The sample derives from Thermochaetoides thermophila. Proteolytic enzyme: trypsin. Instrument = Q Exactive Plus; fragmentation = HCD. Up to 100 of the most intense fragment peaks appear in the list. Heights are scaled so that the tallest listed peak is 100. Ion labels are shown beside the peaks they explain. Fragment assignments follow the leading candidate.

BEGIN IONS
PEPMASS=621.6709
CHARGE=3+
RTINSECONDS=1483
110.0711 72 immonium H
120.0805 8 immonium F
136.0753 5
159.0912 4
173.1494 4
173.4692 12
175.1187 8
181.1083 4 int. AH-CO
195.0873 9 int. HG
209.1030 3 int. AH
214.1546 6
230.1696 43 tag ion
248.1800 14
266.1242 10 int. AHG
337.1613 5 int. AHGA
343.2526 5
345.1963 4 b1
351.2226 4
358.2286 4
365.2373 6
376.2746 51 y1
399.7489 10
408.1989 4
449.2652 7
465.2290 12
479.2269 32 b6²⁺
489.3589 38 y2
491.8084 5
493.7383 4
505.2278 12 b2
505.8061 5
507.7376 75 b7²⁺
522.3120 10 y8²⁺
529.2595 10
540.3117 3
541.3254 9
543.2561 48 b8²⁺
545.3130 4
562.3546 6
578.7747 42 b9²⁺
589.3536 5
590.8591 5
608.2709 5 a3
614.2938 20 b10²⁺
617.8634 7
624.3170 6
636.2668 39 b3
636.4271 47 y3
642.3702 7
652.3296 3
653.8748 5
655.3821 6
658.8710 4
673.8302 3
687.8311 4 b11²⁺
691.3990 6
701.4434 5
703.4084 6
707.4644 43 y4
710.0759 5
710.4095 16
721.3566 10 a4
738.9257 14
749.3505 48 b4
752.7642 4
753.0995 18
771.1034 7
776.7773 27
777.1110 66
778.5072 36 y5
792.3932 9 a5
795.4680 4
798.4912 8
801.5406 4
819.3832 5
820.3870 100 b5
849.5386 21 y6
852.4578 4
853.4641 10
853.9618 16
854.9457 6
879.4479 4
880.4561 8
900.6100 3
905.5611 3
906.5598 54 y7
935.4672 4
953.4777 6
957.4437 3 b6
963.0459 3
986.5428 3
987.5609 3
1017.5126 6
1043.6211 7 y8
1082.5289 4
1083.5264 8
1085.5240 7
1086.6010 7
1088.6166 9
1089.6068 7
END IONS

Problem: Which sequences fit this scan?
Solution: [TMT6plex]-DC[Carbamidomethyl]MIAHGAAAFLK[TMT6plex]
Posterior probability: 99%

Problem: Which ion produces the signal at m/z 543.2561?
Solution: The signal at m/z 543.2561 is annotated b8²⁺: the first 8 residues (DCMIAHGA), charge 2+.

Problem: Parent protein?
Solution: DNA-directed RNA polymerase subunit beta (CTHT_0045510, G0S9E0, Chaetomium thermophilum), residues 1196 to 1208.